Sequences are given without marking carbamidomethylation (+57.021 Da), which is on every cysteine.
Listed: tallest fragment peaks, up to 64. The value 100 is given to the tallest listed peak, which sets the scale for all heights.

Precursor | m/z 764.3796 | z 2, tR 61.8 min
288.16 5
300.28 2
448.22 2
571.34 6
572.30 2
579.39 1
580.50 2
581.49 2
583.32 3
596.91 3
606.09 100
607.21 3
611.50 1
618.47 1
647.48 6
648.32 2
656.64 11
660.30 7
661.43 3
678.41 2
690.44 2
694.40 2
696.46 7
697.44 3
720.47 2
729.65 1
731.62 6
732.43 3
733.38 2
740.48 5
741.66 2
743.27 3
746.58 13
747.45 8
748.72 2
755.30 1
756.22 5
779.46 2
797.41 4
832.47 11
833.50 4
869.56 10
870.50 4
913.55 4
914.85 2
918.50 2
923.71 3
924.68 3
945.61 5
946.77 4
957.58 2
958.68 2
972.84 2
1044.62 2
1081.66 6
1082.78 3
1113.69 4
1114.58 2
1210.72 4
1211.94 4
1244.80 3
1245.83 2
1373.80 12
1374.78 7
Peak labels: y2 288.16, y5 571.34, y7 832.47, y8 945.61, y10 1113.69, y11 1210.72, y11(2+) 606.09, y12(2+) 656.64, b6 583.32, b7 696.46, b8 797.41, b7-H2O 678.41, b8-H2O 779.46, y5 iso1 572.30, b7 iso1 697.44, y7 iso1 833.50, y10 iso1 1114.58
Sequences that fit:
1. DTTPPALTCPADIR, probability 0.99
Modified residues: only the fixed ones
Chemical formula: C64H106N18O23S
Share of listed intensity explained: 51%
Backbone bonds with an ion: 8 of 13
Protein match: Kelch motif/HYR domain protein (MXAN_6245, Q1CYZ9)
Position in protein: 1218-1231
Observed mass: 1526.745 Da
Residues whose order the peaks leave open: D1-T2, P5-A6, P10-D12, I13-R14

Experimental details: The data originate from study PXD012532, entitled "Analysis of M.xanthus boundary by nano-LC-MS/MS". Material from Myxococcus xanthus DK 1622 was analysed. Experimental condition: strain: DK1622; material: colony cells from interaction zone; medium: CTT agar (1.5%); pairing: wild type with wild type (non-boundary); genotype: wild type. enzyme=trypsin. Instrument = LTQ Orbitrap Velos; fragmentation = CID. The fragment scans are low resolution (about ±0.5 m/z).